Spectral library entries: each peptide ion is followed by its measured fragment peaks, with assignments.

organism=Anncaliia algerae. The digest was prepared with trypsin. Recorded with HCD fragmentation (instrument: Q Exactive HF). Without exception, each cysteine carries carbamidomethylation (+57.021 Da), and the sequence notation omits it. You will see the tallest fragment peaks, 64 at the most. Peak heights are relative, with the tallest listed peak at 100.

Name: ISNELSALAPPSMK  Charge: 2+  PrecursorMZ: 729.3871
101.07;5%|110.07;7%|
115.03;3%|120.08;5%|
122.41;3%|129.10;7% (y_1-H2O)|
130.09;6% (y_1-NH3)|136.08;4%|
137.87;3%|147.11;7% (y_1)|
173.13;6% (a_2)|175.72;3%|
201.12;6% (b_2)|202.08;8% (internal SN)|
212.10;7%|216.05;3%|
216.10;4% (internal NE-CO)|216.37;7%|
224.07;3%|226.08;3% (internal NE-H2O)|
228.14;3%|243.13;3% (internal EL)|
244.09;12% (internal NE)|273.16;3%|
282.14;4% (internal PPS)|291.12;5%|
297.15;3% (b_3-H2O)|303.58;4%|
309.13;3%|314.10;3%|
325.19;4%|331.12;14% (internal SNE)|
357.18;8% (internal NEL)|366.06;3%|
381.18;3%|399.19;4%|
413.18;5% (internal PPSM)|416.21;4% (a_4)|
426.20;3% (b_4-H2O)|427.19;6% (b_4-NH3)|
431.20;11%|444.21;15% (b_4)|
462.24;14% (y_4)|493.30;3%|
541.28;12% (y_5-H2O)|559.29;100% (y_5)|
567.24;4%|584.26;4%|
609.86;4%|612.31;9% (y_6-H2O)|
630.33;20% (y_6)|732.38;8%|
743.41;4% (y_7)|814.45;11% (y_8)|
901.48;26% (y_9)|1014.56;9% (y_10)|
1170.68;3%
Match confidence: 99%

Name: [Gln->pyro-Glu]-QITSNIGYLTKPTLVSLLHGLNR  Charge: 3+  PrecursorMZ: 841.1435
110.07;53% (imm H)|120.08;17%|
129.10;100%|136.08;29% (imm Y)|
143.12;26% (internal IG-CO)|147.11;15%|
171.11;19% (internal IG)|173.13;7% (internal SL-CO)|
175.12;14% (y_1)|187.14;10% (internal IT-CO)|
197.13;13% (a_2)|200.14;13% (internal NI-CO)|
201.12;9% (internal SL)|202.08;11% (internal SN)|
215.14;18% (internal IT)|217.14;10%|
228.13;12% (internal NI)|228.17;11%|
230.15;26% (internal TK)|239.11;15%|
244.09;8%|285.12;9% (internal TSN-H2O)|
298.67;16% (y_5(2+))|303.13;12% (internal TSN)|
326.17;53% (b_3)|334.18;13% (internal IGY)|
377.18;11%|395.19;9% (b_4-H2O)|
424.72;8%|429.72;10%|
435.22;15% (internal GYLT)|438.72;36%|
459.27;27% (y_4)|464.22;10%|
491.24;8%|495.26;13%|
509.23;18% (b_5-H2O)|527.25;11% (b_5)|
586.31;17%|588.31;9%|
595.32;13%|596.32;38% (y_5)|
640.32;22% (b_6)|642.86;12%|
660.40;19% (y_12(2+))|697.35;10% (b_7)|
709.41;20% (y_6)|716.40;11%|
724.44;10% (y_13(2+))|739.38;11%|
792.41;7%|822.49;8% (y_7)|
872.42;11%|909.52;30% (y_8)|
913.54;8%|941.55;22% (y_17(2+))|
954.44;9%|1008.59;12% (y_9)|
1058.56;18%|1059.55;12%|
1107.55;10%|1171.65;14%|
1220.63;8%|1319.78;59% (y_12)
Match confidence: 99%